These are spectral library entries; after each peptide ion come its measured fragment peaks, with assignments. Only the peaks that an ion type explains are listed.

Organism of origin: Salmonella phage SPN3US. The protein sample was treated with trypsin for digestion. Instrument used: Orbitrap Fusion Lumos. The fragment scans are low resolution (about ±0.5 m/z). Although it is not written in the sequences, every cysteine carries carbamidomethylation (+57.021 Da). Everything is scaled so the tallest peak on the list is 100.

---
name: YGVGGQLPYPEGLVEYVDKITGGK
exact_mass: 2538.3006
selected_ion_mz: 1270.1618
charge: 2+
mz: [129.11,186.16,221.16,243.16,261.13,362.17,475.23,534.23,544.20,545.16,562.26,603.33,647.24,657.29,675.25,718.33,802.92,817.33,884.33,932.96,935.34,980.45,1109.38,1604.70]
height: [34,41,28,92,66,100,41,38,44,51,85,100,91,89,91,78,69,42,33,48,53,74,38,47]
ion: ["y(1)-H2O","y(2)-H2O","b(2)","y(3)-H2O","y(3)","y(4)","y(5)","a(6)","b(6)-H2O","b(6)-NH3","b(6)","y(6)","a(7)","b(7)-H2O","b(7)","y(7)","y(15)++","y(8)","y(16)++","y(17)++","b(9)","y(9)","y(10)","y(15)"]
Estimated probability: 0.99

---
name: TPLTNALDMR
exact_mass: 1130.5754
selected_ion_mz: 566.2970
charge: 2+
mz: [157.18,171.17,175.15,199.16,288.22,294.22,303.16,306.19,312.23,395.28,413.25,421.18,467.21,515.87,534.28,557.39,605.28,719.32,820.33,821.31,826.38,933.45,934.38,1030.40]
height: [17,33,18,30,9,12,10,96,34,7,9,10,9,42,15,28,20,47,100,10,7,53,8,8]
ion: ["y(1)-H2O","a(2)","y(1)","b(2)","y(2)-H2O","b(3)-H2O","y(5)++","y(2)","b(3)","b(4)-H2O","b(4)","y(3)","y(8)++","y(9)++","y(4)","precursor-H2O++","y(5)","y(6)","y(7)","y(7) isotope","b(8)","y(8)","y(8) isotope","y(9)"]
Estimated probability: 0.99

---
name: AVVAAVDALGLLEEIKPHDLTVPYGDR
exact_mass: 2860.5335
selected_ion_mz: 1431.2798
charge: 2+
mz: [171.13,175.15,242.18,270.18,313.23,341.19,347.16,384.19,412.26,413.18,483.37,511.33,598.35,607.26,626.30,697.35,698.42,706.34,707.27,810.51,867.47,868.42,920.38,980.53,1035.48,1269.56]
height: [13,43,7,27,41,33,11,9,61,21,11,17,25,100,17,38,19,17,9,16,17,12,30,11,10,29]
ion: ["b(2)","y(1)","a(3)","b(3)","a(4)","b(4)","y(3)","a(5)","b(5)","b(5) isotope","a(6)","b(6)","a(7)","y(5)","b(7)","b(8)","b(8) isotope","y(6)","y(6) isotope","b(9)","b(10)","b(10) isotope","y(8)","b(11)","y(9)","y(11)"]
Estimated probability: 0.99

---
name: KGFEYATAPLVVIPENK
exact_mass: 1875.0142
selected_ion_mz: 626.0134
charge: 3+
mz: [120.21,129.15,136.22,147.16,243.18,261.18,445.28,446.29,483.33,487.29,600.30,608.30,699.41,779.37,798.42,850.39,868.40,869.41,1078.53]
height: [36,22,32,20,36,24,57,12,15,100,37,17,29,15,27,10,60,18,22]
ion: ["imm F","y(1)-H2O","imm Y","y(1)","y(2)-H2O","y(2)","b(4)-NH3","b(4)-NH3 isotope","b(9)++","y(4)","y(5)","b(5)-NH3","y(6)","b(7)-H2O","y(7)","b(8)-H2O","b(8)","b(8) isotope","b(10)"]
Estimated probability: 0.99